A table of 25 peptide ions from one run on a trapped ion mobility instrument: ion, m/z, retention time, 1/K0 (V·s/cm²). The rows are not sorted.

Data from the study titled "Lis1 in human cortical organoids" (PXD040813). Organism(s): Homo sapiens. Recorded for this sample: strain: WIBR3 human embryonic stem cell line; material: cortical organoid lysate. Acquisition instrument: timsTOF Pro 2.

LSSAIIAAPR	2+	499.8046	33.9	0.835
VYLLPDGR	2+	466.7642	39.5	0.781
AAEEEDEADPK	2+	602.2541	6.4	0.858
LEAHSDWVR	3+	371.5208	19.1	0.696
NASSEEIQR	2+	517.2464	5.5	0.796
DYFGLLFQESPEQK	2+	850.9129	73.8	1.024
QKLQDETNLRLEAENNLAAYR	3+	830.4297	47.8	0.923
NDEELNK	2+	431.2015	1.7	0.726
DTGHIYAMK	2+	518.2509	15.0	0.824
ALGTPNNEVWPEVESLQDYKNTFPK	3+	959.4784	68.3	1.121
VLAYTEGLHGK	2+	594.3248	21.4	0.903
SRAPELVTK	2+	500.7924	9.6	0.819
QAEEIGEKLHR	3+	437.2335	10.8	0.696
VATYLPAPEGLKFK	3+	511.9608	52.2	0.838
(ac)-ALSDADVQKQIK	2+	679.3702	37.1	0.984
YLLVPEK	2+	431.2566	45.1	0.767
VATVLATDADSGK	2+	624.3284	23.8	0.873
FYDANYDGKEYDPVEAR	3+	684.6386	41.5	0.875
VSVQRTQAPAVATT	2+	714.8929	23.5	0.942
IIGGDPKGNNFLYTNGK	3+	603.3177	37.7	0.779
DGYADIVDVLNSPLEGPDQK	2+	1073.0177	80.8	1.121
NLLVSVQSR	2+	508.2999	32.9	0.813
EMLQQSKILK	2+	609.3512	24.5	0.913
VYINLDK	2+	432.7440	29.3	0.754
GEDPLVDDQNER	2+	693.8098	24.0	0.906